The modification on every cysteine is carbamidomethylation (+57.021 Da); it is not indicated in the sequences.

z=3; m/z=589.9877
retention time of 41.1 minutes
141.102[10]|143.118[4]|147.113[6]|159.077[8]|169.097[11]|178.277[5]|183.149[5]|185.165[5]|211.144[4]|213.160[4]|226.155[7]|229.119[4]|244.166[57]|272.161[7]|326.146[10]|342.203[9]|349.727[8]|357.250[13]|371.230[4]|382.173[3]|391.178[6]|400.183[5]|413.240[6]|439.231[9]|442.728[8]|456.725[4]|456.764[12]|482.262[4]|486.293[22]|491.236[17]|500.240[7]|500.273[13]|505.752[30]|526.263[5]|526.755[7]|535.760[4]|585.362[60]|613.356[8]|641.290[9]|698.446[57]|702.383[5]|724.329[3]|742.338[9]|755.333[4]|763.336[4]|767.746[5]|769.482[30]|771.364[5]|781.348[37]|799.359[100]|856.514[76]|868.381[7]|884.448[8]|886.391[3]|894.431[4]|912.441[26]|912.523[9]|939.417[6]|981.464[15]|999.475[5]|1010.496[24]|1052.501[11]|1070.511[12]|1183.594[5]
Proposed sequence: TSHLSDTGISALVEIPK - 0.99
Elemental formula: C77H130N20O27
Bond coverage: 14 of 16
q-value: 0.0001
Species: Homo sapiens
Precursor neutral mass: 1766.941 Da
Order not shown by the fragments: T1-H3
Peaks accounted for:
y1: 147.11
internal TG: 159.08
internal IP-CO: 183.15
internal LV-CO: 185.17
internal IP: 211.14
internal LV: 213.16
y2-H2O: 226.16
internal VE: 229.12
y2: 244.17
internal TGI: 272.16
b3: 326.15
internal LVE: 342.20
y6++: 349.73
y3: 357.25
internal SALV: 371.23
b8-H2O++: 391.18
b8++: 400.18
internal ALVE: 413.24
b4: 439.23
b9++: 456.73
y4: 486.29
b10-H2O++: 491.24
b10++: 500.24
b5: 526.26
b11-H2O++: 526.76
b11++: 535.76
y5: 585.36
b6: 641.29
y6: 698.45
b7-H2O: 724.33
b7: 742.34
y7: 769.48
a8: 771.36
b8-H2O: 781.35
b8: 799.36
y8: 856.51
a9: 884.45
b9-H2O: 894.43
b9: 912.44
b10-H2O: 981.46
b10: 999.48
b11-H2O: 1052.50
b11: 1070.51
b12: 1183.59

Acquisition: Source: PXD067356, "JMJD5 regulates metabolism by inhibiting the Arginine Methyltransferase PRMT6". The study's record names Homo sapiens and Mus musculus. Proteolysis was carried out with trypsin. The instrument in this experiment was Orbitrap Fusion Lumos; ions were fragmented by HCD.